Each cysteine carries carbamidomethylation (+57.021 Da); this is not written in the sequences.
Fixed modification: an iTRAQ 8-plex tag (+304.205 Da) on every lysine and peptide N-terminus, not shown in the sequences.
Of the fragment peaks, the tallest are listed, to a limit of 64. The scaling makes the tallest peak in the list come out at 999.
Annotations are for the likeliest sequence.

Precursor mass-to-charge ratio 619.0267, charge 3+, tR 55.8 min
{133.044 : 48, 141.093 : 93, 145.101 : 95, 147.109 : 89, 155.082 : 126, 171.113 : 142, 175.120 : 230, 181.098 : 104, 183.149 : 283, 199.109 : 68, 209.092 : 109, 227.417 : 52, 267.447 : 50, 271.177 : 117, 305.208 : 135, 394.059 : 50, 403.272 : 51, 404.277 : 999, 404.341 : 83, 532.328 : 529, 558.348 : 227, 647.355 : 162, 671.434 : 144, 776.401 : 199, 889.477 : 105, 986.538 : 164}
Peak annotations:
y1 +R	175.120
y4 +MIL	532.328
y5 +N[Deamidated]	647.355
y6 +E	776.401
y7 +I	889.477
y8 +P	986.538
b1 +V	404.277
b3 +PG	558.348
b4 +L	671.434
y2-NH3	271.177
PG internal	155.082
GL internal	171.113
PT-H2O internal	181.098
PT internal	199.109
Likeliest peptide: VPGLPTPIEN[Deamidated]MILR
Chance of being right: 99%
Theoretical neutral mass: 1854.0592 Da | Precursor error: -0.5 ppm | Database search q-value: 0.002 | Measured neutral mass: 1854.058 Da

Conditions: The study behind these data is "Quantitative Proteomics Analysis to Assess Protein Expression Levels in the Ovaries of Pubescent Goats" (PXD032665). This one is from Capra hircus. Experimental condition: strain: Anhui white goat; material: ovary; itraq mix: prepubertal and pubertal ovaries. The protease used was trypsin. Acquisition instrument: Q Exactive HF.